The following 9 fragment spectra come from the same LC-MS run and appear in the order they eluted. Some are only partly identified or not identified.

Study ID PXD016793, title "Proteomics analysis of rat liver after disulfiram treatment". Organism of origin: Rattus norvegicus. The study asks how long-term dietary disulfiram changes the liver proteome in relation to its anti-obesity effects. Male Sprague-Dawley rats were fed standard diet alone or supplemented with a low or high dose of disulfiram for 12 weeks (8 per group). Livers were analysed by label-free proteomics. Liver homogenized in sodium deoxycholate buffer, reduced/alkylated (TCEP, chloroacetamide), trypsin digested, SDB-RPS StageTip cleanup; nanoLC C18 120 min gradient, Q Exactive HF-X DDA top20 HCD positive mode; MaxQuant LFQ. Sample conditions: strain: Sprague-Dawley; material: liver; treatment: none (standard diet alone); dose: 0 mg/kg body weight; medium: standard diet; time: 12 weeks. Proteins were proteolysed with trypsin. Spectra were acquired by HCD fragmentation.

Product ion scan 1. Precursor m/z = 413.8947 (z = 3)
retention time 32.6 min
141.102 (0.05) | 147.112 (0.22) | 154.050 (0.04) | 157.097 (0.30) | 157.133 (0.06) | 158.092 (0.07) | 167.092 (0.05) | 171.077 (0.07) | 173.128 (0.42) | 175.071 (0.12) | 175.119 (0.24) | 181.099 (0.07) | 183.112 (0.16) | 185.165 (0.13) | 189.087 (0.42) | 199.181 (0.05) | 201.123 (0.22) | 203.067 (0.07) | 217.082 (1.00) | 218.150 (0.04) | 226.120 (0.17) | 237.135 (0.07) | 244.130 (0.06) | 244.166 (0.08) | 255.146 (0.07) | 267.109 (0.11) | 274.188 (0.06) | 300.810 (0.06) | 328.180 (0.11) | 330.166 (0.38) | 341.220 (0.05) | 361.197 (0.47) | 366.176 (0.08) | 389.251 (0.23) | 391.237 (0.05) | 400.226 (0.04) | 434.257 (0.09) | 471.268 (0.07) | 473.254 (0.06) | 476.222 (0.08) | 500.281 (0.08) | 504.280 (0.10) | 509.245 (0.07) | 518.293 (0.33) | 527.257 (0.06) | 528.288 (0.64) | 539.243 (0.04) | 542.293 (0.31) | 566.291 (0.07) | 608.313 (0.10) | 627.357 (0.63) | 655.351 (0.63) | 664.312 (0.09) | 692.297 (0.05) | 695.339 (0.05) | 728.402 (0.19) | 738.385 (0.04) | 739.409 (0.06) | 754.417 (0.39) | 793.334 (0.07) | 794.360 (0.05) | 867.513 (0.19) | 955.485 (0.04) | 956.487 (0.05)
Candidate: GVSEIVHEGK[+57.0215]K
How sure: favoured
Matched peaks:
147.11 → y(1)
157.10 → b(2)
226.12 → b(3)-H2O
244.13 → b(3)
328.18 → y(5)++
330.17 → int(SEI)
366.18 → int(VHE)
389.25 → y(3)
434.26 → y(7)++
500.28 → y(4)-H2O
509.25 → int(HEGK[+57.0215])
518.29 → y(4)
542.29 → y(9)++
655.35 → y(5)
754.42 → y(6)
867.51 → y(7)

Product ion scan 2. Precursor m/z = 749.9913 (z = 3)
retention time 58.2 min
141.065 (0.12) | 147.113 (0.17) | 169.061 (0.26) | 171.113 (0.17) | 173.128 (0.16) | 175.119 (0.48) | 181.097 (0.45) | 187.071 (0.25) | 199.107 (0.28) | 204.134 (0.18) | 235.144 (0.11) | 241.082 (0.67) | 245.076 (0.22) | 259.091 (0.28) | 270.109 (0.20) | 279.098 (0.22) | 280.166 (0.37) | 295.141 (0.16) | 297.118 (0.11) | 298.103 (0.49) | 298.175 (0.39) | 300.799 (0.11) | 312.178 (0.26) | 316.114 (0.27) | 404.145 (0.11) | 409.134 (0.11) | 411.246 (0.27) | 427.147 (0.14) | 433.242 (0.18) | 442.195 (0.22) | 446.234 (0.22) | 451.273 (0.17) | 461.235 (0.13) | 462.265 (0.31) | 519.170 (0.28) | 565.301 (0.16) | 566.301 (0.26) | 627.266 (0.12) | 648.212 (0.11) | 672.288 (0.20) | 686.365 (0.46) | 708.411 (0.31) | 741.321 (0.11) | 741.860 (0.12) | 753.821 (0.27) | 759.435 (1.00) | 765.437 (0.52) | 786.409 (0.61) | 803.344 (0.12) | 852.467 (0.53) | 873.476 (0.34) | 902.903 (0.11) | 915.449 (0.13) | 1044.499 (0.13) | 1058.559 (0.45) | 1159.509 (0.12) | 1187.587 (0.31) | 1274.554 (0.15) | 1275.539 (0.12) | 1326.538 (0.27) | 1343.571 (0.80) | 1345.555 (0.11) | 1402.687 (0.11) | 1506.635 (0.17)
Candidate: EGEEPTVYS[-18.0106]DDEEPKDEAAR
How sure: uncertain
Close rivals: EGEEPTVYSD[-18.0106]DEEPKDEAAR, outside chance
Localization is not certain.
Matched peaks (top candidate):
169.06 → b(2)-H2O
175.12 → y(1)
187.07 → b(2)
280.17 → int(PTV-H2O)
298.10 → b(3)-H2O
298.18 → int(PTV)
316.11 → b(3)
427.15 → b(4)-H2O
446.23 → y(4)
461.24 → int(PTVY)
672.29 → y(12)++
753.82 → y(13)++
786.41 → y(7)
915.45 → y(8)
1044.50 → y(9)
1274.55 → y(11)
1326.54 → y(12)-NH3
1343.57 → y(12)
1506.64 → y(13)

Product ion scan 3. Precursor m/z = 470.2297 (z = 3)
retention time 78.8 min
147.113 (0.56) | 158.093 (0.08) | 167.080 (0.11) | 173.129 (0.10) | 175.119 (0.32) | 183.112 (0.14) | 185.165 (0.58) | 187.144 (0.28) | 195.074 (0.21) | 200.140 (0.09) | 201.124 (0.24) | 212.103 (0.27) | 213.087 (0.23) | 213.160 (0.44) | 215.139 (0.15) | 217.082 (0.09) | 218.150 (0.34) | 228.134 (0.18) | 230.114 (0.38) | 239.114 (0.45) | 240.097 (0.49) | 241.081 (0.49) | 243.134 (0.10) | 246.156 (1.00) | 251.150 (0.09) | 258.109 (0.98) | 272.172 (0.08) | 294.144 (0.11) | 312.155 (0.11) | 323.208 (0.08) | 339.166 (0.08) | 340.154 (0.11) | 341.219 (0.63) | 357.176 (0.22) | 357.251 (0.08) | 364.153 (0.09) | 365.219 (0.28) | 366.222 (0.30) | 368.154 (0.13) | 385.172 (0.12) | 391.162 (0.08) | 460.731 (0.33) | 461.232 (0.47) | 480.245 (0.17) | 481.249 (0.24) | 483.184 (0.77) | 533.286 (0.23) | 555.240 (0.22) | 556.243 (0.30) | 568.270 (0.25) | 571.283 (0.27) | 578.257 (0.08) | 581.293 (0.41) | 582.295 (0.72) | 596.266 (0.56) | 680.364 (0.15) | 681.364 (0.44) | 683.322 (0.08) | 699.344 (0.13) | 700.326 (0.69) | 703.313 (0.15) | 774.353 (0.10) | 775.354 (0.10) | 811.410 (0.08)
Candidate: THEDILEN[-17.0265]LDAR
How sure: favoured
Matched peaks:
158.09 → y(1)-NH3
175.12 → y(1)
239.11 → b(2)
246.16 → y(2)
368.15 → b(3)
483.18 → b(4)
568.27 → a(5)
571.28 → y(5)
578.26 → b(5)-H2O
596.27 → b(5)
700.33 → y(6)

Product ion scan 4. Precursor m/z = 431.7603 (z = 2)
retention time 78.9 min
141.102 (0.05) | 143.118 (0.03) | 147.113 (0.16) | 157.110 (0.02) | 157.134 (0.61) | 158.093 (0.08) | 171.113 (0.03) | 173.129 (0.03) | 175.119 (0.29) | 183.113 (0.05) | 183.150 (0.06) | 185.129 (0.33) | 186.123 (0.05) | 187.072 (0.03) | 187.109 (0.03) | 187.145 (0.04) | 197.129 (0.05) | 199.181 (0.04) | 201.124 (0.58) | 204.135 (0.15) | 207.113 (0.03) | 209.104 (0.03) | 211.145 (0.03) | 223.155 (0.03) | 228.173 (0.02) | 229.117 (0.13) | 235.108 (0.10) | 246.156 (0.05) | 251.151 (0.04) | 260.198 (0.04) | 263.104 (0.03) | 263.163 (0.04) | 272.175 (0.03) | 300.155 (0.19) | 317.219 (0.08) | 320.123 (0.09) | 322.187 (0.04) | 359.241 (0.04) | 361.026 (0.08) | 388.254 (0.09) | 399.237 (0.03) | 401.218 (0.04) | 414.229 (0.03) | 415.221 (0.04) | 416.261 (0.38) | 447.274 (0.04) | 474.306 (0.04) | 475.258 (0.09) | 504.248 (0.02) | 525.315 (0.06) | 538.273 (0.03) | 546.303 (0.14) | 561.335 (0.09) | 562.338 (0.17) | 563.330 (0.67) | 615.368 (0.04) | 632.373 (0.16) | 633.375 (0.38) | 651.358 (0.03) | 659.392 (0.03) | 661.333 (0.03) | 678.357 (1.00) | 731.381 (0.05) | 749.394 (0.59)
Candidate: RFLELGK
How sure: uncertain
Close rivals: [-18.0106]-EILHAIGK, outside chance
More than one peptide fits the precursor and some of the fragments.
Matched peaks (top candidate):
147.11 → y(1)
186.12 → y(2)-H2O
187.11 → y(2)-NH3
204.14 → y(2)
317.22 → y(3)
546.30 → b(4)
659.39 → b(5)

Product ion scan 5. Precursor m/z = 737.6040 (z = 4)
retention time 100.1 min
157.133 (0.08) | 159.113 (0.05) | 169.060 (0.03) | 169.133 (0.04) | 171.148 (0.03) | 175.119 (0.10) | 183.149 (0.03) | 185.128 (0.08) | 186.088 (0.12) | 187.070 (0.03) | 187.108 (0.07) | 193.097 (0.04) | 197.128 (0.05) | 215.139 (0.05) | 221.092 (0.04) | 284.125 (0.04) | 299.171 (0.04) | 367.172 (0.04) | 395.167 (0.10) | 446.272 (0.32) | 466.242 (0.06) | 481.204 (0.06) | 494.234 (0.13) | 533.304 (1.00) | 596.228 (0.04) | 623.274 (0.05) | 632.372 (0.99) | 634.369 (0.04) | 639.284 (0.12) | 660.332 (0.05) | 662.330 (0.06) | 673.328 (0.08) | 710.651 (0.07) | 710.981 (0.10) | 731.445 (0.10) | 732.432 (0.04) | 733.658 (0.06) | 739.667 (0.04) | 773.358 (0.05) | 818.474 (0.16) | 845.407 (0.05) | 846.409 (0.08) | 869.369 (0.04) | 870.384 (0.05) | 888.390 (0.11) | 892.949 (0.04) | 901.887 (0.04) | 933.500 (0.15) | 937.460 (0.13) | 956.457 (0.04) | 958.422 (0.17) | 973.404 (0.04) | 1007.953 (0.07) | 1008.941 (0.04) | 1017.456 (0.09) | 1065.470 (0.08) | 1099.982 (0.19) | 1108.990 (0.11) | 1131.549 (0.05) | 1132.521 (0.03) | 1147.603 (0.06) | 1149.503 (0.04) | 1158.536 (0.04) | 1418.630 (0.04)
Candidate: LAGEC[+57.0215]GGKN[+0.9840]FHFVHSSADVDSVVSGTLR
How sure: probable
Matched peaks:
157.13 → a(2)
159.11 → int(SV-CO)
169.06 → int(GE-H2O)
175.12 → y(1)
185.13 → b(2)
187.07 → int(GE)
187.11 → int(SV)
197.13 → int(TL-H2O)
215.14 → int(TL)
446.27 → y(4)
533.30 → y(5)
632.37 → y(6)
639.28 → b(18)+++
710.65 → b(20)+++
710.98 → b(20)+++ 13C
731.45 → y(7)
739.67 → b(21)+++
773.36 → b(8)
818.47 → y(8)
870.38 → b(9)-H2O
888.39 → b(9)
933.50 → y(9)
958.42 → b(18)++
1007.95 → b(19)++
1017.46 → b(10)-H2O
1065.47 → b(20)++
1099.98 → b(21)-H2O++
1108.99 → b(21)++
1147.60 → y(11)
1149.50 → b(22)-H2O++

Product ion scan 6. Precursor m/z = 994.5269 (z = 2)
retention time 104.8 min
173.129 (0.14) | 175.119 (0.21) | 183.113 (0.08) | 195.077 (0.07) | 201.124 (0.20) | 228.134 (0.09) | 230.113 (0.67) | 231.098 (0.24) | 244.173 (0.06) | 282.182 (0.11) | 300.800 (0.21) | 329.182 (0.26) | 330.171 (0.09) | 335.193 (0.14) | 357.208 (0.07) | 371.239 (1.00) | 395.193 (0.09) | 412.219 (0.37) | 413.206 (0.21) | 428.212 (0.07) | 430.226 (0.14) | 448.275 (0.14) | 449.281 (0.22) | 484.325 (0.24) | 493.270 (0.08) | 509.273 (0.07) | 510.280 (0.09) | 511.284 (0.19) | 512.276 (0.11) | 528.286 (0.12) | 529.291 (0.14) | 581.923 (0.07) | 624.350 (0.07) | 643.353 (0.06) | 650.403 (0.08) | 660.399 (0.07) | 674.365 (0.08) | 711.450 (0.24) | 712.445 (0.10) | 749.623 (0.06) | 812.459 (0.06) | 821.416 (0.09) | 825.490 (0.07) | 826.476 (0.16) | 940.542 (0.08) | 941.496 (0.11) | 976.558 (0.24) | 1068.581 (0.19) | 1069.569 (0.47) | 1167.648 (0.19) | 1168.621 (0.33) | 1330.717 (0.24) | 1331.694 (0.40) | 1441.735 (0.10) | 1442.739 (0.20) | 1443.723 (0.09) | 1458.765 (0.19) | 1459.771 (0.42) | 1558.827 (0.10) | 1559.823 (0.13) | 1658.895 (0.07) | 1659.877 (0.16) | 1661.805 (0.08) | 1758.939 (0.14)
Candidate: TQVTVQYVQDN[+0.9840]GAVIPVR
How sure: secure
Matched peaks:
173.13 → int(VT-CO)
175.12 → y(1)
183.11 → int(VT-H2O)
201.12 → int(VT)
228.13 → int(QV)
230.11 → b(2)
329.18 → b(3)
371.24 → y(3)
412.22 → b(4)-H2O
413.21 → b(4)-NH3
430.23 → b(4)
484.33 → y(4)
511.28 → b(5)-H2O
512.28 → b(5)-NH3
529.29 → b(5)
711.45 → y(7)
826.48 → y(8)
941.50 → y(9)
1069.57 → y(10)
1168.62 → y(11)
1331.69 → y(12)
1441.74 → y(13)-H2O
1442.74 → y(13)-NH3
1558.83 → y(14)
1559.82 → y(14) 13C
1659.88 → y(15)
1758.94 → y(16)

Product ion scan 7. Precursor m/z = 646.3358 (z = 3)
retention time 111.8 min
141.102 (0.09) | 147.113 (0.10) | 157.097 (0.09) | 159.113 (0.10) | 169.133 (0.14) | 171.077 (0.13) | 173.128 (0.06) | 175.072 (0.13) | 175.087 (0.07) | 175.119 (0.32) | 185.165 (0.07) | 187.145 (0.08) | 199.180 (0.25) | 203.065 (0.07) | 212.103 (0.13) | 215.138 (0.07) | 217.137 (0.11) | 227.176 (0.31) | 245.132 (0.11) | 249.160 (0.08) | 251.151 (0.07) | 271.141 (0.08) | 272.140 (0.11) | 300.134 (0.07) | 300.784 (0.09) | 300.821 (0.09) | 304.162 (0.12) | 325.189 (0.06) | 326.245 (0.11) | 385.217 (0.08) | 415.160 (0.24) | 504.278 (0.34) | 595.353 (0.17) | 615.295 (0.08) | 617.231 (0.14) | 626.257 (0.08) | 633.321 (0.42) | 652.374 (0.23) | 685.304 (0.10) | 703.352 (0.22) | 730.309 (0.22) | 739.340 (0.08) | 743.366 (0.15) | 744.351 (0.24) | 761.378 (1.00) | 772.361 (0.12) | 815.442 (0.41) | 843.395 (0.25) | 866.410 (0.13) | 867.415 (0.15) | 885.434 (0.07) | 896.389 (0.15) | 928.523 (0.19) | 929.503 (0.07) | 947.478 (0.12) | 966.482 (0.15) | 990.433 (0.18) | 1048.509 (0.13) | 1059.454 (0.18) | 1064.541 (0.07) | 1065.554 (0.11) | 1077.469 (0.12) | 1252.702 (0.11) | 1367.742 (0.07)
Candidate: VGNPW[+15.9949]DPNILYGPLHTK
How sure: favoured
Close rivals: VGNP[+15.9949]WDPNILYGPLHTK, outside chance
Localization is not certain.
Matched peaks (top candidate):
147.11 → y(1)
157.10 → b(2)
271.14 → b(3)
385.22 → y(3)
595.35 → y(5)
652.37 → y(6)
685.30 → b(6)
815.44 → y(7)
896.39 → b(8)
928.52 → y(8)
1252.70 → y(11)
1367.74 → y(12)

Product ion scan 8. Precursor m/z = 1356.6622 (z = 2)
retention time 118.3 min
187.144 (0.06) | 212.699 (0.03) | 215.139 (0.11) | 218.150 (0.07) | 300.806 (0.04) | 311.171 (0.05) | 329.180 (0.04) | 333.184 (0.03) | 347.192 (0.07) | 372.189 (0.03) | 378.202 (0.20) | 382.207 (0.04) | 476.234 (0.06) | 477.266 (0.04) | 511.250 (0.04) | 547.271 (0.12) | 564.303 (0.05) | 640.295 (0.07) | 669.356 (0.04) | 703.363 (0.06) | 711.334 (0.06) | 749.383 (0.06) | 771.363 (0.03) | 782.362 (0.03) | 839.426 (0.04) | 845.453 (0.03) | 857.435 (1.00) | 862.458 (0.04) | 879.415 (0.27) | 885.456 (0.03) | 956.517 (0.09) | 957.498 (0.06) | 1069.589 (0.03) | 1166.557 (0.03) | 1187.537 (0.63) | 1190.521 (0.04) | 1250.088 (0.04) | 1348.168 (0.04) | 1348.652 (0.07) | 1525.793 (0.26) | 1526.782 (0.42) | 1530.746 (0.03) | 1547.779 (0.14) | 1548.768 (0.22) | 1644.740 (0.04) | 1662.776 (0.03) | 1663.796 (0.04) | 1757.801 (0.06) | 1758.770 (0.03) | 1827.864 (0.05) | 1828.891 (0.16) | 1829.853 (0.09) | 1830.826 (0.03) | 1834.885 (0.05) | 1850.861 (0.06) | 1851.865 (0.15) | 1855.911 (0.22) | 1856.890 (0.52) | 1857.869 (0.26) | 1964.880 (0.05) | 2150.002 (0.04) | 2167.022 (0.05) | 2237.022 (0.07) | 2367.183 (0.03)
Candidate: TIYVSGQIGMDPSSGQLVPGGVAEEAK, carrying a sodium ion in place of a proton (+21.982 Da) at an undetermined site
How sure: probable
Matched peaks:
187.14 → a(2)
215.14 → b(2)
218.15 → y(2)
311.17 → int(VPGG)
329.18 → y(3)-H2O
347.19 → y(3)
372.19 → int(VSGQ)
378.20 → b(3)
382.21 → int(PGGVA)
476.23 → y(4)
477.27 → b(4)
511.25 → int(PGGVAE)
547.27 → y(5)
564.30 → b(5)
703.36 → y(7)
749.38 → b(7)
839.43 → y(9)-H2O
857.44 → y(9)
862.46 → b(8)
1069.59 → y(11)
1187.54 → b(11)
1525.79 → y(16)
1850.86 → y(19)

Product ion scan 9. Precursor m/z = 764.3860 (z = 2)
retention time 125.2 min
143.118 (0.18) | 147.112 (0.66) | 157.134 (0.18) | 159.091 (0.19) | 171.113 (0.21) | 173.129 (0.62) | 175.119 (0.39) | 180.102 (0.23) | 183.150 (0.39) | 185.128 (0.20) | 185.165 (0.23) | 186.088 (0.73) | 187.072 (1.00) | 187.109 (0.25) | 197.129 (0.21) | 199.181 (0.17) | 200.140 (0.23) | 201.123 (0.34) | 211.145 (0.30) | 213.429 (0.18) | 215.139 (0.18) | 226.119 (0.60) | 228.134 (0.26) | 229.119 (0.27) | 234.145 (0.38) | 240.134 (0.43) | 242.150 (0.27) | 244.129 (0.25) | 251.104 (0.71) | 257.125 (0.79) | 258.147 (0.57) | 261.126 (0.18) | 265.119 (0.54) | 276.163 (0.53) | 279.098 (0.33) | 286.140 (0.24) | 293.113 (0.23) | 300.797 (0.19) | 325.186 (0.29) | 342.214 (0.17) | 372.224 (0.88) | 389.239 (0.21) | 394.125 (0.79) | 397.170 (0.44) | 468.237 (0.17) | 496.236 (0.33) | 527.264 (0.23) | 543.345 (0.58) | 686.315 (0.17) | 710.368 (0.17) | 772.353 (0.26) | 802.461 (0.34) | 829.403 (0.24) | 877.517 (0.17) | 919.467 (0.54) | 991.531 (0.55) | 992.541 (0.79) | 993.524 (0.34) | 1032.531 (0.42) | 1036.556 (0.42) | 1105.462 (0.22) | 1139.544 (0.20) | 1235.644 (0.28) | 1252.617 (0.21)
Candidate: EVGE[-18.0106]VLC[+57.0215]TDPLVSK
How sure: probable
Matched peaks:
147.11 → y(1)
201.12 → a(2)
229.12 → b(2)
234.15 → y(2)
258.15 → a(3)
286.14 → b(3)
397.17 → b(4)
496.24 → b(5)
543.35 → y(5)
919.47 → y(8)
1032.53 → y(9)